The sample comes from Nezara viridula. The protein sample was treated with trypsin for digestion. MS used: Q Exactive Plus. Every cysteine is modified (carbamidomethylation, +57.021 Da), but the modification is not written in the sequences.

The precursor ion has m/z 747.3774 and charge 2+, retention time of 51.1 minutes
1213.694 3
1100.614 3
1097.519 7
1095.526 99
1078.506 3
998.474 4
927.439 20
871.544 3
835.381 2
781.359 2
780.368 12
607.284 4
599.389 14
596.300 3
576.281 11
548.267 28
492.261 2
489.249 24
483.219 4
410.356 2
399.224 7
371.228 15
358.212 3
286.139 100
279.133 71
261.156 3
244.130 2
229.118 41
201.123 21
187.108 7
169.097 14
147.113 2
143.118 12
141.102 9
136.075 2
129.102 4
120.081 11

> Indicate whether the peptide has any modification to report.
Negative.

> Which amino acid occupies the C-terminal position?
K, lysine.

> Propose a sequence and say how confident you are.
DLGIPAFGFSPMNK [secure]

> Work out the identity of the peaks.
  147.113 y1
  261.156 y2
  489.249 y4
  576.281 y5
  780.368 y7
  927.439 y8
  998.474 y9
  1095.526 y10
  548.267 y10++
  229.118 b2
  286.139 b3
  399.224 b4
  129.102 y1-H2O
  244.130 y2-NH3
  1078.506 y10-NH3
  596.300 y11-NH3++
  201.123 a2
  371.228 a4
  141.102 internal PA-CO
  169.097 internal PA
  607.284 internal PAFGFS
  120.081 imm. F

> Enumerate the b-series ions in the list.
b2, b3 and b4.